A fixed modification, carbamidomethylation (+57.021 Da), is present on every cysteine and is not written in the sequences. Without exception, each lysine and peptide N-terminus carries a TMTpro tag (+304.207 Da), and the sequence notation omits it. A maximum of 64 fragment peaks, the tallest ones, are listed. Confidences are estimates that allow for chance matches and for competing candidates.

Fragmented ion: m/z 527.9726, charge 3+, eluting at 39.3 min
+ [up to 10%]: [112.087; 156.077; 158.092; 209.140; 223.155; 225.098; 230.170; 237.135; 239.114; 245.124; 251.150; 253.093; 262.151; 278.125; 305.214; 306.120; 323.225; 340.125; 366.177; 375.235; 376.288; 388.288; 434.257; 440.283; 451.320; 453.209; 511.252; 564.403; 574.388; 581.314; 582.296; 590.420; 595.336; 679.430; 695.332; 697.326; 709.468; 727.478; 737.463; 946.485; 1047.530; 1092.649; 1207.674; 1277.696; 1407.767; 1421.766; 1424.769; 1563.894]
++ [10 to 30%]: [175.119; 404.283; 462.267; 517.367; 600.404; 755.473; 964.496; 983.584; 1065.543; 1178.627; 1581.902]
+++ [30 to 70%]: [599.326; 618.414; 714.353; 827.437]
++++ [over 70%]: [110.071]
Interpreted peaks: 175.12 (y1 +R), 262.15 (y2 +S), 375.24 (y3 +L), 462.27 (y4 +S), 599.33 (y5 +H), 714.35 (y6 +D), 827.44 (y7 +I), 964.50 (y8 +H), 1065.54 (y9 +T), 1178.63 (y10 +L), 404.28 (b1 +V), 517.37 (b2 +L), 618.41 (b3 +T), 755.47 (b4 +H), 983.58 (b6 +ID), 1207.67 (b8 +HS), 158.09 (y1-NH3), 245.12 (y2-NH3), 581.31 (y5-H2O), 582.30 (y5-NH3), 697.33 (y6-NH3), 946.49 (y8-H2O), 1047.53 (y9-H2O), 600.40 (b3-H2O), 737.46 (b4-H2O), 595.34 (b8-H2O 2+), 376.29 (a1), 590.42 (a3), 727.48 (a4), 1581.90 (precursor), 223.16 (internal HI-CO), 225.10 (internal HS), 239.11 (internal TH), 251.15 (internal HI), 253.09 (internal DH), 340.13 (internal DHS), 366.18 (internal HID), 453.21 (internal IDHS), 110.07 (Imm-H), 112.09 (Imm-R-NH3), 305.21 (whole tag)
Peptide call: VLTHIDHSLSR
Match probability: 99%
Molecular formula: C63[13C]7H117N19[15N]2O20 | Calculated monoisotopic mass: 1580.8959 Da | Precursor error: +0.0 ppm | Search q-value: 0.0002 | Protein match: Methionine--tRNA ligase, cytoplasmic (Mars1, D3Z941) | Residues: 120-130 | Organism: Rattus norvegicus | Observed mass: 1580.896 Da

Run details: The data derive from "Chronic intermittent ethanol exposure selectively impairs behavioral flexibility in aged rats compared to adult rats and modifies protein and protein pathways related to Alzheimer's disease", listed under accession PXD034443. Taxon: Rattus norvegicus. Conditions of this sample: material: hippocampus; time: aged (70 weeks old at start); tmt mix: ethanol gavage and water gavage rats; fraction: 7. Digestion was done with trypsin. These spectra were measured on Q Exactive HF.